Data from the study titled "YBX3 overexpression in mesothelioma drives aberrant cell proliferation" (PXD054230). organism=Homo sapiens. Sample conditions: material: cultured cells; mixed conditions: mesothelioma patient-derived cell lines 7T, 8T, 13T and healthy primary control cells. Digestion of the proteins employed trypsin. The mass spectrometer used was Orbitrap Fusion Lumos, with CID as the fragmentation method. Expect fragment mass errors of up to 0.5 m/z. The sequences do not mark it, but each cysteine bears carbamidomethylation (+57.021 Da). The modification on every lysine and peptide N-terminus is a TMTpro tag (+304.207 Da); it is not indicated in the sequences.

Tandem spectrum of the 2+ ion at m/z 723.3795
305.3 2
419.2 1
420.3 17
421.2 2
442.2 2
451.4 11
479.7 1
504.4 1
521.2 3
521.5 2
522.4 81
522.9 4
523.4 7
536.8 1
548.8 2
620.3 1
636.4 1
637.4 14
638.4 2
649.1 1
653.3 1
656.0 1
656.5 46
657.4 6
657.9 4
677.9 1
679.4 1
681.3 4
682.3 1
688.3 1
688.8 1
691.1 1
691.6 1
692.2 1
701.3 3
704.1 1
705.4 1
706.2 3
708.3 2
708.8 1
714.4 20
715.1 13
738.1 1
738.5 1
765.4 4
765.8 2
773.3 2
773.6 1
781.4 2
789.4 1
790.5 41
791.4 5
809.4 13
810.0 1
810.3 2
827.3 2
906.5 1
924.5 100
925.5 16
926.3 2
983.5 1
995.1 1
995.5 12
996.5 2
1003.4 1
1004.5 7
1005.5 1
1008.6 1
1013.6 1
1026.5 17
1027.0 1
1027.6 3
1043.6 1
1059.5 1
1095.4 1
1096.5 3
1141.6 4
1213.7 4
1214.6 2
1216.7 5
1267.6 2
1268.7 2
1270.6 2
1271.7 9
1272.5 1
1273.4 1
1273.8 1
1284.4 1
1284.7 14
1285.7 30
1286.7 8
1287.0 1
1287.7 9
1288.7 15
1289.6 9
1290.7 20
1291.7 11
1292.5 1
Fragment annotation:
b1+	420.3
b1+ M+1	421.2
y1+	451.4
b2+	521.2
y2+	522.4
y3+	637.4
y3+ M+1	638.4
b3+	681.3
b3+ M+1	682.3
precursor-H2O++	714.4
y5+	765.4
a5+	781.4
b5+	809.4
b6+	924.5
y6+	925.5
y6+ M+1	926.3
b7+	995.5
b7+ M+1	996.5
y7+	1026.5
Matches: {"DTCGAN[Deamidated]AK": 0.99}
Chemical formula: C47[13C]14H102N12[15N]4O21S
Share of listed intensity explained: 47%
Bonds covered: 6 of 7
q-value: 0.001